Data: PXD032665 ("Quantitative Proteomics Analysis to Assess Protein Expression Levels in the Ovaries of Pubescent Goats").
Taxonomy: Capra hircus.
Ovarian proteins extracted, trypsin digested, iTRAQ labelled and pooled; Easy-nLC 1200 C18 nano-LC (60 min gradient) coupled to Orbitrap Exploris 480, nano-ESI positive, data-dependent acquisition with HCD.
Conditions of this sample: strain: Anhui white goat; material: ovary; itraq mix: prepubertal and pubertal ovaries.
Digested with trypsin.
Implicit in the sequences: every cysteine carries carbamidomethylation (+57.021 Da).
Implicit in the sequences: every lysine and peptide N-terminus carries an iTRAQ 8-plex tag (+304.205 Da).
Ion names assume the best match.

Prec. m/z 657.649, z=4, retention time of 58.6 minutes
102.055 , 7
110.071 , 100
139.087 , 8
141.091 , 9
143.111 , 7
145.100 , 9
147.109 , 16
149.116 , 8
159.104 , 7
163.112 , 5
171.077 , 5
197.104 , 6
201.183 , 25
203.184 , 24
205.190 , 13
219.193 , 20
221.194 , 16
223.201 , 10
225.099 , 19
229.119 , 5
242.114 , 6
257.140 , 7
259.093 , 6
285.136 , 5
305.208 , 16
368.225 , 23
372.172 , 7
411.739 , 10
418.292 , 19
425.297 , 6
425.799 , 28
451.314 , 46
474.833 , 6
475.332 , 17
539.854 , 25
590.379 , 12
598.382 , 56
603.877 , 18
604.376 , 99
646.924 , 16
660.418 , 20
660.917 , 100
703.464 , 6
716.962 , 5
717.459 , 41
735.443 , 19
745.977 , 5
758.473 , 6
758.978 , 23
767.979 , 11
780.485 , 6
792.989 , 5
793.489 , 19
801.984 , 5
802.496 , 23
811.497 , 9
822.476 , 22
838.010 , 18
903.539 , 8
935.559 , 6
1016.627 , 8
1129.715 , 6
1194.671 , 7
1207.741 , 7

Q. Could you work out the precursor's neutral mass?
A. First m/z − 1.00728, then × 4: 2626.567 Da.

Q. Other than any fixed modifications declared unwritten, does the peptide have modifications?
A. No reportable modification.

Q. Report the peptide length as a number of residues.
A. 15 residues in total.

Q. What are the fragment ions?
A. {"451.31": "y1", "598.38": "y2", "735.44": "y3", "368.23": "y3^2+", "822.48": "y4", "411.74": "y4^2+", "935.56": "y5", "1194.67": "y8", "418.29": "b1", "425.80": "b2^2+", "475.33": "b3^2+", "539.85": "b4^2+", "1207.74": "b5", "604.38": "b5^2+", "660.92": "b6^2+", "717.46": "b7^2+", "767.98": "b8^2+", "811.50": "b9^2+", "758.98": "b8-H2O^2+", "802.50": "b9-H2O^2+", "838.01": "b10-H2O^2+", "197.10": "internal SH-CO", "225.10": "internal SH", "229.12": "internal VE", "259.09": "internal EE", "372.17": "internal EEL", "102.06": "imm. E", "110.07": "imm. H", "305.21": "cleaved tag"}

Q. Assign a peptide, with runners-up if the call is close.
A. LKVEELITSAISHFK, 0.99

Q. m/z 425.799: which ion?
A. The identity of the m/z 425.799 peak is b2^2+: the first 2 residues (LK), charge 2+.

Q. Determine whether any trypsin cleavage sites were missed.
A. The enzyme failed to cut after K2, giving a count of 1.

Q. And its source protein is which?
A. Interferon induced protein with tetratricopeptide repeats 5 (A0A8C2R056), residues 314 to 328 (other genes whose proteins hold it: 1).

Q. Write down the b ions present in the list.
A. b1, b2, b3, b4, b5, b6, b7, b8 and b9.